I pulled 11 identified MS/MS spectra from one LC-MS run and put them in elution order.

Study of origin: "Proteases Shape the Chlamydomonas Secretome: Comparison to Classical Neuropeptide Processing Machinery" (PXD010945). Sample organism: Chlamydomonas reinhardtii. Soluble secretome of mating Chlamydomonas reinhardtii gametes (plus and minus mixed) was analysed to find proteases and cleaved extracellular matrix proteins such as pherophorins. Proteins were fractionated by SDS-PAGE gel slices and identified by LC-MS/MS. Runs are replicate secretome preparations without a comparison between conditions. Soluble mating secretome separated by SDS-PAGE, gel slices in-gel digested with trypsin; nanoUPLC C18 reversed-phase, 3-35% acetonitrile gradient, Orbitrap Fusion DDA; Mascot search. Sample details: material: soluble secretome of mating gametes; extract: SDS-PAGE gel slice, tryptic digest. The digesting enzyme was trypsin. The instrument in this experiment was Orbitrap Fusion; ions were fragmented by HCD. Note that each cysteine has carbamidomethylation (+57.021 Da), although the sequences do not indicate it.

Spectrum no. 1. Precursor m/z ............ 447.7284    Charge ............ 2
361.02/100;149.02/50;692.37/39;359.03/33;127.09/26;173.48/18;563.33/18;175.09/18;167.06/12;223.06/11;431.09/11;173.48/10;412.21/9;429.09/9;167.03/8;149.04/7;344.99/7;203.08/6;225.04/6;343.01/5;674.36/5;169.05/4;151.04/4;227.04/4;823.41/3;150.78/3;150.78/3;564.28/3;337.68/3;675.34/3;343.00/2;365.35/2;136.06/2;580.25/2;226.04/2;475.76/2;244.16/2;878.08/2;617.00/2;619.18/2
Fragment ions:
a2: 175.09
b2: 203.08
y2: 244.16
y5-H2O^2: 337.68
y6^2: 412.21
y4: 563.33
int(MEYR): 580.25
y5-H2O: 674.36
y5-NH3: 675.34
y5: 692.37
y6: 823.41
Interpretation: AMEYRPK 99%
Modified residues: none
Error: -0.8 ppm
Matched intensity: 23%
Species: Chlamydomonas reinhardtii
Residues the ladder does not order: Y4-R5, P6-K7

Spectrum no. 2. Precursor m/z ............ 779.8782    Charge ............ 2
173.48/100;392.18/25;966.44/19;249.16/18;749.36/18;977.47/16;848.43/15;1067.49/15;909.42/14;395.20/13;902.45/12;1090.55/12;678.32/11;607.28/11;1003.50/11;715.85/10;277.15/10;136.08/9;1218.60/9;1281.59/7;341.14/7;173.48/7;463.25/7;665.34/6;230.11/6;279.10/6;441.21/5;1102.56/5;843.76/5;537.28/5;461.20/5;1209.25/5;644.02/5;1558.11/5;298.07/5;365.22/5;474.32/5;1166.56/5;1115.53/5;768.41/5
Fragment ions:
Imm-Y: 136.08
b4: 341.14
y3: 395.20
y5: 607.28
y6: 678.32
y14^2: 715.85
y7: 749.36
y8: 848.43
y9: 977.47
y10: 1090.55
y12: 1218.60
Interpretation: AGPDGALEVAAPDGYR 99%
Modified residues: none
Error: -0.3 ppm
Matched intensity: 28%
Species: Chlamydomonas reinhardtii
Residues the ladder does not order: A1-G2, P3-D4, G5-A6, P12-D13, G14-R16

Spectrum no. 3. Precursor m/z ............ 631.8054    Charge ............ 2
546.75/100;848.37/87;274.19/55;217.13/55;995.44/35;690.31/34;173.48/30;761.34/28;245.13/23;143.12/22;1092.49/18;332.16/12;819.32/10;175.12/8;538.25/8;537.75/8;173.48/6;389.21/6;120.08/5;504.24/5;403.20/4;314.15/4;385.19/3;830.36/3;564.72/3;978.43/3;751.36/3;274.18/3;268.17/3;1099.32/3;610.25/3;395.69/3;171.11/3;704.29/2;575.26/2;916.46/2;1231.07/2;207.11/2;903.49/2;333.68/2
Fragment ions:
Imm-F: 120.08
a2: 143.12
b2: 171.11
y1: 175.12
int(PF-CO): 217.13
int(PF): 245.13
b3: 268.17
y2: 274.19
int(PFS-H2O): 314.15
int(PFS): 332.16
y3: 389.21
int(PFSA): 403.20
y4: 504.24
y10-H2O^2: 537.75
y10-H2O^2 iso1: 538.25
y10^2: 546.75
y6: 690.31
y7: 761.34
y8-H2O: 830.36
y8: 848.37
y9: 995.44
y10: 1092.49
Interpretation: GLPFSAGEDDVR 99%
Modified residues: none
Error: +1.9 ppm
Matched intensity: 86%
Species: Chlamydomonas reinhardtii
Residues the ladder does not order: G1-L2, G7-E8

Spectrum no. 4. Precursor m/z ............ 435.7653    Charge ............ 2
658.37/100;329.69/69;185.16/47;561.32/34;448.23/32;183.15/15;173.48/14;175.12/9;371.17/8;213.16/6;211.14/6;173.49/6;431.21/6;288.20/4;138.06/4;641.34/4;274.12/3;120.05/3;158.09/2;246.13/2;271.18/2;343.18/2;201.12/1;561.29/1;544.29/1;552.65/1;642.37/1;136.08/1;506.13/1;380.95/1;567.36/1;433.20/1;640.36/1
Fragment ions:
y1-NH3: 158.09
y1: 175.12
int(IP-CO): 183.15
a2: 185.16
int(IP): 211.14
b2: 213.16
int(LC-CO): 246.13
y2-NH3: 271.18
int(LC): 274.12
y2: 288.20
y5^2: 329.69
int(PLC): 371.17
y3-NH3: 431.21
y3: 448.23
y4-NH3: 544.29
y4: 561.32
y5-NH3: 641.34
y5: 658.37
Interpretation: VIPLCLR 99%
Modified residues: only the fixed ones
Error: +0.4 ppm
Matched intensity: 90%
Residues the ladder does not order: V1-I2

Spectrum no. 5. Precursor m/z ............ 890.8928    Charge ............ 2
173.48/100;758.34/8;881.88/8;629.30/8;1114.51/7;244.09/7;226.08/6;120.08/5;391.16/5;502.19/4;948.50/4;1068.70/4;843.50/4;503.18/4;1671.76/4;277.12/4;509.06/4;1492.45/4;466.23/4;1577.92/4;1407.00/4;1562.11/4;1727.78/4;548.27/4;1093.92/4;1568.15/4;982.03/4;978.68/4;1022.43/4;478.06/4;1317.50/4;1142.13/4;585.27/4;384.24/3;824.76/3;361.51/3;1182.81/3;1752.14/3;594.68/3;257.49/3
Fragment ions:
Imm-F: 120.08
b2-H2O: 226.08
b2: 244.09
b3: 391.16
y4: 466.23
b4-H2O: 502.19
b4-NH3: 503.18
y5: 629.30
y6: 758.34
prec-H2O^2: 881.88
y9: 1114.51
Interpretation: QDFEFEQVEYSTMK 90%
Modified residues: none
Error: +2.7 ppm
Matched intensity: 25%
Species: Chlamydomonas reinhardtii
Residues the ladder does not order: Q1-D2, E4-F5, E6-V8, S11-K14

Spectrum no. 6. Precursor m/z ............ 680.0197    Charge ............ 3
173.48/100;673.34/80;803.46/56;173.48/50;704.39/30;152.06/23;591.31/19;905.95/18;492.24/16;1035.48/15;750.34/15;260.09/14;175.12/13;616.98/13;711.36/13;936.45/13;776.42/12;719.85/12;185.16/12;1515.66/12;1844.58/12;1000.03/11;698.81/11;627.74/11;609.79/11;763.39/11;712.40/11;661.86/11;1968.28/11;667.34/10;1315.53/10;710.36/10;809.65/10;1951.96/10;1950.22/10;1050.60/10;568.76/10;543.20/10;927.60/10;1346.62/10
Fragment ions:
y1: 175.12
y4: 492.24
b10^2: 568.76
y5: 591.31
y6: 704.39
b6: 750.34
y7: 803.46
b9: 1035.48
Interpretation: VRDTYDLGDTVVIVTTDR 90%
Modified residues: none
Error: -0.3 ppm
Matched intensity: 23%
Species: Chlamydomonas reinhardtii
Residues the ladder does not order: V1-D6, L7-D9, T15-D17

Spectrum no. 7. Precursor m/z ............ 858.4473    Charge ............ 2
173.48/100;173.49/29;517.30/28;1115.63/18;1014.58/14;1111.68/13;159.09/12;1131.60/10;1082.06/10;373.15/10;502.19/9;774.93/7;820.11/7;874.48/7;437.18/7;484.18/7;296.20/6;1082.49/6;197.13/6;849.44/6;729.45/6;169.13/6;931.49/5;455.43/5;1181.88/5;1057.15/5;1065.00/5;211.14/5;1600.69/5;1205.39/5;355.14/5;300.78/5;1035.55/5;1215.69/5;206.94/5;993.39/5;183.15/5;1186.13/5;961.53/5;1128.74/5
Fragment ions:
Imm-W: 159.09
b3-H2O: 355.14
b3: 373.15
b4-H2O: 484.18
b4: 502.19
y5: 517.30
y7: 729.45
prec-H2O^2: 849.44
y10: 1014.58
y11: 1115.63
Interpretation: EGWEVTGVEIVPTATK 90%
Modified residues: none
Error: +1.3 ppm
Matched intensity: 27%
Species: Chlamydomonas reinhardtii
Residues the ladder does not order: E1-W3, G7-E9, I10-V11, P12-K16

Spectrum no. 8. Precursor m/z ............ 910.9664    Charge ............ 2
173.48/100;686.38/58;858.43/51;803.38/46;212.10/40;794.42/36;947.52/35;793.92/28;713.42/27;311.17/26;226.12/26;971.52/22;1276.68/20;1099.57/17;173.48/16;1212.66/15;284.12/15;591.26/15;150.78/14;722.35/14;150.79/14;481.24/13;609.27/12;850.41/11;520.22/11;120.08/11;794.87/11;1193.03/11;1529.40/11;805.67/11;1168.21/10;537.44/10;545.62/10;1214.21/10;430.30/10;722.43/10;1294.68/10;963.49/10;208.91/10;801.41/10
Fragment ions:
Imm-F: 120.08
b5-H2O: 520.22
b6-H2O: 591.26
b6: 609.27
y6: 686.38
b7: 722.35
y7: 801.41
b8: 850.41
y8: 858.43
b9: 963.49
y9: 971.52
y10: 1099.57
y11: 1212.66
Interpretation: MTFASAIQIGDPVSIDR 90%
Modified residues: none
Error: +2.4 ppm
Matched intensity: 31%
Species: Chlamydomonas reinhardtii
Residues the ladder does not order: M1-A6, P12-R17
Likely co-fragmented peptide: MTPNVTDISFPADVALK, charge 2, m/z 909.97; its peaks: y4 430.30, y7 713.42, y9 947.52, y12 1276.68

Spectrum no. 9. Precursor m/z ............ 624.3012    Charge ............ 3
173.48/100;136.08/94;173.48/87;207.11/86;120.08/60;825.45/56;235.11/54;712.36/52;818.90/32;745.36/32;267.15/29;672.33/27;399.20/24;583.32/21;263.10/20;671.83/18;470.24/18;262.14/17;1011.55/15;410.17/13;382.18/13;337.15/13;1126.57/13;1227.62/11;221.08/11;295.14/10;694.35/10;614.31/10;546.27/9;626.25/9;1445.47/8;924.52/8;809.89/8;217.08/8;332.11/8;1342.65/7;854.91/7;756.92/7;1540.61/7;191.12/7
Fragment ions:
Imm-F: 120.08
Imm-Y: 136.08
a2: 207.11
int(DT): 217.08
b2: 235.11
y2: 262.14
int(FD): 263.10
int(FF-CO): 267.15
int(FF): 295.14
int(DTD): 332.11
b3: 382.18
y3: 399.20
int(FFD): 410.17
y4: 470.24
y14^3: 546.27
y5: 583.32
y11^2: 614.31
y12^2: 671.83
y12^2 iso1: 672.33
y6-H2O: 694.35
y6: 712.36
y13^2: 745.36
y14-H2O^2: 809.89
y14^2: 818.90
y7: 825.45
y8: 924.52
y9: 1011.55
y10: 1126.57
y11: 1227.62
y12: 1342.65
Interpretation: YAFFDTDSVIELAHDK 99%
Modified residues: none
Error: +1.7 ppm
Matched intensity: 75%
Species: Chlamydomonas reinhardtii
Residues the ladder does not order: Y1-A2, D15-K16

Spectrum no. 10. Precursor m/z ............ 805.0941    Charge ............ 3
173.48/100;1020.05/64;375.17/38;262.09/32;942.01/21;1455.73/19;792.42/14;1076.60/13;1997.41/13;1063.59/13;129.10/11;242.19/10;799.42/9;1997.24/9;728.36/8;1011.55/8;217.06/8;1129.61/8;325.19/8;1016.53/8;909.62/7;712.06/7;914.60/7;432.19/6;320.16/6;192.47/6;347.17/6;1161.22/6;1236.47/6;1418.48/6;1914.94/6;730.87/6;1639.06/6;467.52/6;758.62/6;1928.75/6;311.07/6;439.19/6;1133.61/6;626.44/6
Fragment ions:
y1-H2O: 129.10
int(IK): 242.19
b2: 262.09
a3: 347.17
b3: 375.17
b4: 432.19
y13^2: 728.36
y14^2: 792.42
b15^2: 799.42
y17^2: 942.01
y19-NH3^2: 1011.55
y9: 1016.53
y19^2: 1020.05
y20^2: 1076.60
y10: 1129.61
y21^2: 1133.61
y13: 1455.73
Interpretation: M[Oxidation]NIGVSVIKPNDLEALQEALDK 90%
Modified residues: oxidation on M1
Error: +1.4 ppm
Matched intensity: 53%
Species: Chlamydomonas reinhardtii
Residues the ladder does not order: S6-I8, P10-D12, E14-A15, L16-K22

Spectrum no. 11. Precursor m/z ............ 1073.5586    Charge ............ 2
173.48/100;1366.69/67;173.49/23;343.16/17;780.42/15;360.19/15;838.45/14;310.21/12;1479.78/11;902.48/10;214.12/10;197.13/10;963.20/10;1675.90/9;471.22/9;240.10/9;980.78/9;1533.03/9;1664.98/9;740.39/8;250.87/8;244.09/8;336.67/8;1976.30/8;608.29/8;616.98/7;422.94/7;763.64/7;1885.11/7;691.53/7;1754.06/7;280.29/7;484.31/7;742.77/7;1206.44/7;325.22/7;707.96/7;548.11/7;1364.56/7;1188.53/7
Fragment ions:
b2: 214.12
int(PVL): 310.21
b3: 343.16
b4: 471.22
y13^2: 740.39
b7: 780.42
y15^2: 838.45
y16^2: 902.48
y12: 1366.69
y13: 1479.78
y15: 1675.90
Interpretation: VNEQPVLPFNAYGTLAWAR 90%
Modified residues: none
Error: +0.9 ppm
Matched intensity: 35%
Species: Chlamydomonas reinhardtii
Residues the ladder does not order: V1-N2, P5-V6, P8-R19